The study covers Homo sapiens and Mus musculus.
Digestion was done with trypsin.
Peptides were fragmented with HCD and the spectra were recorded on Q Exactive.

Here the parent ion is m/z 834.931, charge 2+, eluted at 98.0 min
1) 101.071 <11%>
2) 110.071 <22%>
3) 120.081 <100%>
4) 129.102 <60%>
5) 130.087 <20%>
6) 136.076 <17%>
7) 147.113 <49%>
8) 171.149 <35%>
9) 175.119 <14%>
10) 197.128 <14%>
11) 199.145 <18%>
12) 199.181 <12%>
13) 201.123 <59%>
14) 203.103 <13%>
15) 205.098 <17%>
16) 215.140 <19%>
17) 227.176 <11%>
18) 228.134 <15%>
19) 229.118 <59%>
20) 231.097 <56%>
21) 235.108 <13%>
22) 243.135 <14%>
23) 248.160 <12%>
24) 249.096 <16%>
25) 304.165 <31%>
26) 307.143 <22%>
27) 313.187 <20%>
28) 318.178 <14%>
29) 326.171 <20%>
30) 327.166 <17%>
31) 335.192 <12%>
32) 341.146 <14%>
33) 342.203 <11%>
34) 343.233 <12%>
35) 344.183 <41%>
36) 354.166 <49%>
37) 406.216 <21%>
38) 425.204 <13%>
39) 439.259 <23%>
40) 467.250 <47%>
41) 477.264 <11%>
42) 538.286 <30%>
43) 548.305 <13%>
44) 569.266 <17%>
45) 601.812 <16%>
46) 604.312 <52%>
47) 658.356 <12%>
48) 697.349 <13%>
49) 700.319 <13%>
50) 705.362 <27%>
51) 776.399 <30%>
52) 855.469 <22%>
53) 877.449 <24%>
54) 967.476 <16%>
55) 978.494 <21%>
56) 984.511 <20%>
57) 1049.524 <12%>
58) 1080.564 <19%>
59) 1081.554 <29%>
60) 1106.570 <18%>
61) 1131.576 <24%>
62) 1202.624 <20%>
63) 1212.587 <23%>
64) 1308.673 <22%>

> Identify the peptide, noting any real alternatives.
(-17.03)-QEILAFEGHLAAASTK [99%]

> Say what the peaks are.
120.08 imm F; 129.10 y1-H2O; 354.17 b3; 147.11 y1; 467.25 b4; 538.29 b5; 1131.58 y11; 855.47 y9; 110.07 imm H; 984.51 y10; 1202.62 y12; 130.09 y1-NH3; 326.17 a3; 967.48 y10-NH3; 601.81 y12++; 548.31 y6; 248.16 y2; 658.36 y13++; 335.19 y3; 477.26 y5; 101.07 imm Q

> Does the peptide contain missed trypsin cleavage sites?
It has none.

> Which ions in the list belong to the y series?
y1, y2, y3, y5, y6, y9, y10, y11, y12 and y13.

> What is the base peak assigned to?
That peak, m/z 120.081, is imm F: the immonium ion of phenylalanine.